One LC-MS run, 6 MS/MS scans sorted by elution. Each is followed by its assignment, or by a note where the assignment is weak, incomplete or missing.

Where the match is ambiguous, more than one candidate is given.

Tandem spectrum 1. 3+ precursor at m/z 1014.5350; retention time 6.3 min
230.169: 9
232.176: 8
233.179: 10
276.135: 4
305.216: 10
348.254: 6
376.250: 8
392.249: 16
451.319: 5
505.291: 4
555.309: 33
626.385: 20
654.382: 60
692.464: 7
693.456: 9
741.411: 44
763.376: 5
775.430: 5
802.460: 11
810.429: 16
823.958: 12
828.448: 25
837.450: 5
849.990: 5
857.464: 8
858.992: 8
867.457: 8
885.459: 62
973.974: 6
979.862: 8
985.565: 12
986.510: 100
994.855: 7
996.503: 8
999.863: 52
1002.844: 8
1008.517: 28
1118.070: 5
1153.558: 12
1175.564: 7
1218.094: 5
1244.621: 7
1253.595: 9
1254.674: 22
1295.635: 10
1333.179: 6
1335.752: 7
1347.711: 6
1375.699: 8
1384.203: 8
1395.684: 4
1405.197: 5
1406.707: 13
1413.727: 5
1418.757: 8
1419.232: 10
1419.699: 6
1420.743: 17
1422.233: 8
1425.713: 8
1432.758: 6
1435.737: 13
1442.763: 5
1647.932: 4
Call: [TMTpro]-AEEENEFQIPGRTRPSSDQ[Deamidated]LK[TMTpro] via the M+1 peak
Probability correct: 45%
Not ruled out: [TMTpro]-AEEEN[Deamidated]EFQIPGRTRPSSDQLK[TMTpro] via the M+1 peak, 5%; something unlisted, 50%
Identified fragments (first sequence):
230.169: 9 = unassigned
232.176: 8 = unassigned
233.179: 10 = unassigned
276.135: 4 = unassigned
305.216: 10 = cleaved tag
348.254: 6 = a1
376.250: 8 = b1
392.249: 16 = unassigned
451.319: 5 = y1
505.291: 4 = b2
555.309: 33 = unassigned
626.385: 20 = unassigned
654.382: 60 = unassigned
692.464: 7 = unassigned
693.456: 9 = unassigned
741.411: 44 = unassigned
763.376: 5 = b4
775.430: 5 = y11^2
802.460: 11 = unassigned
810.429: 16 = unassigned
823.958: 12 = y12^2
828.448: 25 = unassigned
837.450: 5 = unassigned
849.990: 5 = unassigned
857.464: 8 = unassigned
858.992: 8 = unassigned
867.457: 8 = unassigned
885.459: 62 = unassigned
973.974: 6 = unassigned
979.862: 8 = unassigned
985.565: 12 = unassigned
986.510: 100 = unassigned
994.855: 7 = unassigned
996.503: 8 = unassigned
999.863: 52 = unassigned
1002.844: 8 = unassigned
1008.517: 28 = parent-NH3^3
1118.070: 5 = unassigned
1153.558: 12 = unassigned
1175.564: 7 = unassigned
1218.094: 5 = unassigned
1244.621: 7 = unassigned
1253.595: 9 = unassigned
1254.674: 22 = unassigned
1295.635: 10 = b20^2
1333.179: 6 = y20^2
1335.752: 7 = unassigned
1347.711: 6 = unassigned
1375.699: 8 = unassigned
1384.203: 8 = unassigned
1395.684: 4 = unassigned
1405.197: 5 = unassigned
1406.707: 13 = unassigned
1413.727: 5 = unassigned
1418.757: 8 = unassigned
1419.232: 10 = unassigned
1419.699: 6 = unassigned
1420.743: 17 = unassigned
1422.233: 8 = unassigned
1425.713: 8 = unassigned
1432.758: 6 = unassigned
1435.737: 13 = unassigned
1442.763: 5 = unassigned
1647.932: 4 = unassigned

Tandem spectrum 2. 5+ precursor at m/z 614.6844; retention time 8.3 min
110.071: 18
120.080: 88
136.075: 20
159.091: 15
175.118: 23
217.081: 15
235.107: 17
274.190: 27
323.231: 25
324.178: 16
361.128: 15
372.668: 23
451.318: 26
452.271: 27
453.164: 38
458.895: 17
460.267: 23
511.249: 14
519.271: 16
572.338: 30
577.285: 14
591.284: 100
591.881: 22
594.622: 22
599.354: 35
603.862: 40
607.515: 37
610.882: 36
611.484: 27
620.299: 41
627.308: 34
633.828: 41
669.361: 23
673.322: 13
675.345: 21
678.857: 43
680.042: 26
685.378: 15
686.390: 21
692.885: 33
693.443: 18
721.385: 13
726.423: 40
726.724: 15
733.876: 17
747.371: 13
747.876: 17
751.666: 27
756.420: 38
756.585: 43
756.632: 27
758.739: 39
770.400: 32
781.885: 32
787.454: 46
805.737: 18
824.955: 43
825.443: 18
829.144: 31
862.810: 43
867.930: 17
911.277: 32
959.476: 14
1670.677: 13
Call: [TMTpro]-FPHHDNELAQSEAYFENDC[Carbamidomethyl]WVR via the M+1 peak
Probability correct: 85%
Not ruled out: something unlisted, 15%
Identified fragments:
110.071: 18 = imm. H
120.080: 88 = imm. F
136.075: 20 = imm. Y
159.091: 15 = imm. W
175.118: 23 = y1
217.081: 15 = unassigned
235.107: 17 = unassigned
274.190: 27 = y2
323.231: 25 = unassigned
324.178: 16 = unassigned
361.128: 15 = unassigned
372.668: 23 = unassigned
451.318: 26 = unassigned
452.271: 27 = unassigned
453.164: 38 = unassigned
458.895: 17 = unassigned
460.267: 23 = y3
511.249: 14 = unassigned
519.271: 16 = unassigned
572.338: 30 = unassigned
577.285: 14 = unassigned
591.284: 100 = b7^2
591.881: 22 = unassigned
594.622: 22 = unassigned
599.354: 35 = unassigned
603.862: 40 = unassigned
607.515: 37 = unassigned
610.882: 36 = parent-H2O^5
611.484: 27 = unassigned
620.299: 41 = y4
627.308: 34 = unassigned
633.828: 41 = unassigned
669.361: 23 = unassigned
673.322: 13 = unassigned
675.345: 21 = unassigned
678.857: 43 = unassigned
680.042: 26 = unassigned
685.378: 15 = unassigned
686.390: 21 = b3
692.885: 33 = unassigned
693.443: 18 = unassigned
721.385: 13 = unassigned
726.423: 40 = unassigned
726.724: 15 = unassigned
733.876: 17 = unassigned
747.371: 13 = b10^2
747.876: 17 = b10^2 13C
751.666: 27 = unassigned
756.420: 38 = unassigned
756.585: 43 = unassigned
756.632: 27 = unassigned
758.739: 39 = unassigned
770.400: 32 = unassigned
781.885: 32 = b11-H2O^2
787.454: 46 = unassigned
805.737: 18 = unassigned
824.955: 43 = unassigned
825.443: 18 = unassigned
829.144: 31 = unassigned
862.810: 43 = unassigned
867.930: 17 = unassigned
911.277: 32 = unassigned
959.476: 14 = unassigned
1670.677: 13 = unassigned

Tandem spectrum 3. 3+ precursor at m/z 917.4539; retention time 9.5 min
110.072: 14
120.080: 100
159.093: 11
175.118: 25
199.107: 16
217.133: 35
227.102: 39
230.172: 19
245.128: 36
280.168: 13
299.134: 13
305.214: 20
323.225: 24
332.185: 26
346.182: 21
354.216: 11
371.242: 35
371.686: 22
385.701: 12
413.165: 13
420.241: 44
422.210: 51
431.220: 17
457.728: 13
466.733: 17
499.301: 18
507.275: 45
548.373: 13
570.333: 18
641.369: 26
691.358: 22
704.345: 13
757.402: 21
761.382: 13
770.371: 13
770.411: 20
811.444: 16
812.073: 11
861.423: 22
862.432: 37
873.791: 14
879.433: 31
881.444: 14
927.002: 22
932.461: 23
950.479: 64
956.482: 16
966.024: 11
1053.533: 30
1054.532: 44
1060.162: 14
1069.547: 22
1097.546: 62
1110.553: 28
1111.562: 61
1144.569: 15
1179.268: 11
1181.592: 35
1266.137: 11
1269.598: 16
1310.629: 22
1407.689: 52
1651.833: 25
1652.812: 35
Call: [TMTpro]-DSPSSTAFPFPEAGPGEEAAGAPVR via the M+2 peak
Probability correct: 99%
Identified fragments:
110.072: 14 = unassigned
120.080: 100 = imm. F
159.093: 11 = unassigned
175.118: 25 = y1
199.107: 16 = int. PE-CO
217.133: 35 = int. FP-CO
227.102: 39 = int. PE
230.172: 19 = unassigned
245.128: 36 = int. FP
280.168: 13 = unassigned
299.134: 13 = unassigned
305.214: 20 = cleaved tag
323.225: 24 = unassigned
332.185: 26 = unassigned
346.182: 21 = unassigned
354.216: 11 = y3-NH3
371.242: 35 = y3
371.686: 22 = unassigned
385.701: 12 = unassigned
413.165: 13 = int. PGEE
420.241: 44 = b1
422.210: 51 = unassigned
431.220: 17 = unassigned
457.728: 13 = unassigned
466.733: 17 = unassigned
499.301: 18 = y5
507.275: 45 = b2
548.373: 13 = unassigned
570.333: 18 = y6
641.369: 26 = y7
691.358: 22 = b4
704.345: 13 = y15^2
757.402: 21 = unassigned
761.382: 13 = unassigned
770.371: 13 = unassigned
770.411: 20 = y8
811.444: 16 = unassigned
812.073: 11 = unassigned
861.423: 22 = b6-H2O
862.432: 37 = b6-H2O 13C
873.791: 14 = unassigned
879.433: 31 = b6
881.444: 14 = y9-H2O
927.002: 22 = unassigned
932.461: 23 = b7-H2O
950.479: 64 = b7
956.482: 16 = y10
966.024: 11 = unassigned
1053.533: 30 = y11
1054.532: 44 = y11 13C
1060.162: 14 = unassigned
1069.547: 22 = a8
1097.546: 62 = b8
1110.553: 28 = y12
1111.562: 61 = y12 13C
1144.569: 15 = unassigned
1179.268: 11 = unassigned
1181.592: 35 = y13
1266.137: 11 = unassigned
1269.598: 16 = unassigned
1310.629: 22 = y14
1407.689: 52 = y15
1651.833: 25 = y17
1652.812: 35 = unassigned

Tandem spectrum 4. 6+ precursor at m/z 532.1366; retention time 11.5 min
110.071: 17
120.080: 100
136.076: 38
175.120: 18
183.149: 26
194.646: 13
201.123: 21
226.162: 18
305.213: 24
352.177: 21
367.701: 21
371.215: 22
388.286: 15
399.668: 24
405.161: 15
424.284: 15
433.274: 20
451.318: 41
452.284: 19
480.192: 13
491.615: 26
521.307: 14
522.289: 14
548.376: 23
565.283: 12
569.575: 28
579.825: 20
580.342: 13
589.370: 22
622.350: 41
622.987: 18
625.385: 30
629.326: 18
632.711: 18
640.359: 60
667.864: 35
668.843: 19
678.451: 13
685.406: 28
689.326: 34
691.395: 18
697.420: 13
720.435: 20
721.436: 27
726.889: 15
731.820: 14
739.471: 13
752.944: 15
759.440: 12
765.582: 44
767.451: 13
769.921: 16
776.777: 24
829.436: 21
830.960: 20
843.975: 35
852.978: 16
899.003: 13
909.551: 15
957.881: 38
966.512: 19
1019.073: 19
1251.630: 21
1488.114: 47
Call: [TMTpro]-FSTFAGSITGPLYTHRPPITISSK[TMTpro] via the M+1 peak
Probability correct: 45%
Not ruled out: something unlisted, 55%
Identified fragments:
110.071: 17 = imm. H
120.080: 100 = imm. F
136.076: 38 = imm. Y
175.120: 18 = unassigned
183.149: 26 = unassigned
194.646: 13 = unassigned
201.123: 21 = unassigned
226.162: 18 = y1^2
305.213: 24 = cleaved tag
352.177: 21 = unassigned
367.701: 21 = unassigned
371.215: 22 = unassigned
388.286: 15 = unassigned
399.668: 24 = unassigned
405.161: 15 = unassigned
424.284: 15 = a1
433.274: 20 = unassigned
451.318: 41 = y1
452.284: 19 = b1
480.192: 13 = unassigned
491.615: 26 = unassigned
521.307: 14 = b2-H2O
522.289: 14 = unassigned
548.376: 23 = unassigned
565.283: 12 = unassigned
569.575: 28 = unassigned
579.825: 20 = unassigned
580.342: 13 = unassigned
589.370: 22 = unassigned
622.350: 41 = b3-H2O
622.987: 18 = unassigned
625.385: 30 = y3
629.326: 18 = unassigned
632.711: 18 = unassigned
640.359: 60 = b3
667.864: 35 = unassigned
668.843: 19 = unassigned
678.451: 13 = unassigned
685.406: 28 = unassigned
689.326: 34 = unassigned
691.395: 18 = y16^3
697.420: 13 = unassigned
720.435: 20 = y10^2
721.436: 27 = y4-NH3
726.889: 15 = unassigned
731.820: 14 = unassigned
739.471: 13 = unassigned
752.944: 15 = unassigned
759.440: 12 = unassigned
765.582: 44 = unassigned
767.451: 13 = unassigned
769.921: 16 = unassigned
776.777: 24 = unassigned
829.436: 21 = unassigned
830.960: 20 = unassigned
843.975: 35 = y12-NH3^2
852.978: 16 = unassigned
899.003: 13 = unassigned
909.551: 15 = unassigned
957.881: 38 = unassigned
966.512: 19 = unassigned
1019.073: 19 = unassigned
1251.630: 21 = unassigned
1488.114: 47 = unassigned

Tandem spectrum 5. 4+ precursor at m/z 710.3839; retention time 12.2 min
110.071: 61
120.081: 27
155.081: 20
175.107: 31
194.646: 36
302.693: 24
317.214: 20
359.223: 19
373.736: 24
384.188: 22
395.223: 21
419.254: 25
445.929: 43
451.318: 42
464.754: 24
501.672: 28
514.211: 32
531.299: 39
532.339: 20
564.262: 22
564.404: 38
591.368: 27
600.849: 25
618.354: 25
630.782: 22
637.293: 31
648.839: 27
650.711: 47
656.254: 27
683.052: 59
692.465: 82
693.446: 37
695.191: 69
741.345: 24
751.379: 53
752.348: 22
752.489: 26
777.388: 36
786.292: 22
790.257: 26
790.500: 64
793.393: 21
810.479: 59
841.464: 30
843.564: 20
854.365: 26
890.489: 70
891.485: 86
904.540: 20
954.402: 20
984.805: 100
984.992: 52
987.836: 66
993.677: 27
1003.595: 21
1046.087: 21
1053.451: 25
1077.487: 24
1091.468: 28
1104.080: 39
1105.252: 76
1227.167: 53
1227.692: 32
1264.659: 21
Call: [TMTpro]-NLADATIEINTDDNLEPELK[TMTpro] via the M+2 peak
Probability correct: 90%
Identified fragments:
110.071: 61 = unassigned
120.081: 27 = unassigned
155.081: 20 = unassigned
175.107: 31 = unassigned
194.646: 36 = unassigned
302.693: 24 = unassigned
317.214: 20 = unassigned
359.223: 19 = unassigned
373.736: 24 = unassigned
384.188: 22 = unassigned
395.223: 21 = unassigned
419.254: 25 = b1
445.929: 43 = unassigned
451.318: 42 = y1
464.754: 24 = unassigned
501.672: 28 = unassigned
514.211: 32 = unassigned
531.299: 39 = unassigned
532.339: 20 = b2
564.262: 22 = unassigned
564.404: 38 = y2
591.368: 27 = unassigned
600.849: 25 = unassigned
618.354: 25 = unassigned
630.782: 22 = unassigned
637.293: 31 = unassigned
648.839: 27 = unassigned
650.711: 47 = unassigned
656.254: 27 = unassigned
683.052: 59 = unassigned
692.465: 82 = unassigned
693.446: 37 = y3
695.191: 69 = unassigned
741.345: 24 = unassigned
751.379: 53 = unassigned
752.348: 22 = unassigned
752.489: 26 = unassigned
777.388: 36 = unassigned
786.292: 22 = unassigned
790.257: 26 = unassigned
790.500: 64 = y4
793.393: 21 = unassigned
810.479: 59 = unassigned
841.464: 30 = unassigned
843.564: 20 = unassigned
854.365: 26 = unassigned
890.489: 70 = b6
891.485: 86 = b6 13C
904.540: 20 = unassigned
954.402: 20 = unassigned
984.805: 100 = unassigned
984.992: 52 = unassigned
987.836: 66 = unassigned
993.677: 27 = unassigned
1003.595: 21 = unassigned
1046.087: 21 = unassigned
1053.451: 25 = unassigned
1077.487: 24 = unassigned
1091.468: 28 = unassigned
1104.080: 39 = unassigned
1105.252: 76 = unassigned
1227.167: 53 = unassigned
1227.692: 32 = b9-H2O
1264.659: 21 = unassigned

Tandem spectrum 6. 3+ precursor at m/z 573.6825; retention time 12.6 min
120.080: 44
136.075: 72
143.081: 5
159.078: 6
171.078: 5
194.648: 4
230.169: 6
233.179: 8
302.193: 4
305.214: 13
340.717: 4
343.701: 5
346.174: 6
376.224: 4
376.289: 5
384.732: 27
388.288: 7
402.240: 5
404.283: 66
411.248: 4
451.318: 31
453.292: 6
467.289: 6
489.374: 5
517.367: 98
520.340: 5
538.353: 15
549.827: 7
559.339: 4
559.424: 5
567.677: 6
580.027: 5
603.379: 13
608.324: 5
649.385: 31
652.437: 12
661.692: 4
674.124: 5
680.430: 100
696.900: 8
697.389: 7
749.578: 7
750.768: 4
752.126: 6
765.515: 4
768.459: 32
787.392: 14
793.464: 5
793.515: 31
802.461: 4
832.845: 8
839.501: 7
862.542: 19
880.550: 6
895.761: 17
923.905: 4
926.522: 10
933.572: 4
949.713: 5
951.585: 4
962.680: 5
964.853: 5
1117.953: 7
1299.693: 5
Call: [TMTpro]-VLYLSAFT[Dehydrated]SK[TMTpro]
Probability correct: 85%
Not ruled out: something unlisted, 15%
Identified fragments:
120.080: 44 = imm. F
136.075: 72 = imm. Y
143.081: 5 = int. T[Dehydrated]S-CO
159.078: 6 = int. SA
171.078: 5 = int. T[Dehydrated]S
194.648: 4 = unassigned
230.169: 6 = unassigned
233.179: 8 = unassigned
302.193: 4 = y3-H2O^2
305.214: 13 = cleaved tag
340.717: 4 = unassigned
343.701: 5 = unassigned
346.174: 6 = unassigned
376.224: 4 = y4-NH3^2
376.289: 5 = a1
384.732: 27 = y4^2
388.288: 7 = unassigned
402.240: 5 = unassigned
404.283: 66 = b1
411.248: 4 = y5-H2O^2
451.318: 31 = y1
453.292: 6 = unassigned
467.289: 6 = unassigned
489.374: 5 = a2
517.367: 98 = b2
520.340: 5 = y2-H2O
538.353: 15 = y2
549.827: 7 = unassigned
559.339: 4 = unassigned
559.424: 5 = unassigned
567.677: 6 = parent-H2O^3
580.027: 5 = unassigned
603.379: 13 = y3-H2O
608.324: 5 = unassigned
649.385: 31 = unassigned
652.437: 12 = a3
661.692: 4 = unassigned
674.124: 5 = unassigned
680.430: 100 = b3
696.900: 8 = unassigned
697.389: 7 = unassigned
749.578: 7 = unassigned
750.768: 4 = unassigned
752.126: 6 = unassigned
765.515: 4 = a4
768.459: 32 = y4
787.392: 14 = unassigned
793.464: 5 = unassigned
793.515: 31 = b4
802.461: 4 = unassigned
832.845: 8 = unassigned
839.501: 7 = y5
862.542: 19 = b5-H2O
880.550: 6 = b5
895.761: 17 = unassigned
923.905: 4 = unassigned
926.522: 10 = y6
933.572: 4 = b6-H2O
949.713: 5 = unassigned
951.585: 4 = b6
962.680: 5 = unassigned
964.853: 5 = unassigned
1117.953: 7 = unassigned
1299.693: 5 = unassigned

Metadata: The material is from Homo sapiens. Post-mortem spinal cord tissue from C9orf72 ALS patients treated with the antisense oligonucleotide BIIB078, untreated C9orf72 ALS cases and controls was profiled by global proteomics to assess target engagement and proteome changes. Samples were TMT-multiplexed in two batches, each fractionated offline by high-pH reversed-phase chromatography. Urea lysis, LysC/trypsin digestion, HLB desalting, TMT labelling with a pooled internal standard per batch, high-pH reversed-phase offline fractionation, nano C18 180-min gradient, data-dependent HCD MS/MS on Orbitrap Astral. Sample conditions: run type: fraction series; material: spinal cord tissue; extract: high-pH reversed-phase peptide fraction; fraction: 54. The protease used was trypsin. Data were collected with HCD fragmentation on Orbitrap Astral.